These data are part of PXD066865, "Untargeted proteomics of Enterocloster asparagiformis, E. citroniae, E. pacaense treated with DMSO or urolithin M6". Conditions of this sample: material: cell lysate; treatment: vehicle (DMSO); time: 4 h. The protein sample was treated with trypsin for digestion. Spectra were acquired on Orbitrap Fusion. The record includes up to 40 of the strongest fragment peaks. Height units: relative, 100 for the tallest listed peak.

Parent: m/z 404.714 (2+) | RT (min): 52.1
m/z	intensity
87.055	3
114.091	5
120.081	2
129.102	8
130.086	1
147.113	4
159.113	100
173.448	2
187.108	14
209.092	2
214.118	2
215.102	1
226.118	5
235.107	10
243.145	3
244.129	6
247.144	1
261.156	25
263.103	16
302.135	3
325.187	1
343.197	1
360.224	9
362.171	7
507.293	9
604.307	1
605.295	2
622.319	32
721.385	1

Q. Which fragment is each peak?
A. 87.055 is Imm-N, 120.081 is Imm-F, 129.102 is y1-18, 130.086 is y1-17, 147.113 is y1, 159.113 is a2, 187.108 is b2, 214.118 is int VN, 215.102 is int VD, 235.107 is int DF-28, 243.145 is y2-18, 244.129 is y2-17, 247.144 is int FV, 261.156 is y2, 263.103 is int DF, 302.135 is b3, 343.197 is y3-17, 360.224 is y3, 362.171 is int VDF, 507.293 is y4, 604.307 is y5-18, 605.295 is y5-17, 622.319 is y5, 721.385 is y6

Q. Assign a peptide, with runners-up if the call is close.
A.
1. SVDFVNK (99%)